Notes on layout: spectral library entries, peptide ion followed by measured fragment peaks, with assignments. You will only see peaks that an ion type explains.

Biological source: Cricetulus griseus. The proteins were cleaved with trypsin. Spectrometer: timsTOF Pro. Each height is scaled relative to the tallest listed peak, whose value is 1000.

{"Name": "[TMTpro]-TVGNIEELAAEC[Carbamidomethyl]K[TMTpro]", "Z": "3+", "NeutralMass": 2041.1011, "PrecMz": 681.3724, "ms2": [[451.318, 64, "y1+"], [487.318, 26, "b2-H2O+"], [505.330, 68, "b2+"], [562.354, 202, "b3+"], [594.325, 20, "y2-NH3+"], [611.350, 240, "y2+"], [659.374, 21, "b4-NH3+"], [676.394, 1000, "b4+"], [740.390, 219, "y3+"], [761.479, 77, "a5+"], [789.478, 321, "b5+"], [811.436, 197, "y4+"], [882.472, 80, "y5+"], [918.521, 155, "b6+"], [1047.564, 358, "b7+"], [1124.590, 35, "y7+"], [1160.651, 64, "b8+"]]}
Confidence: 99%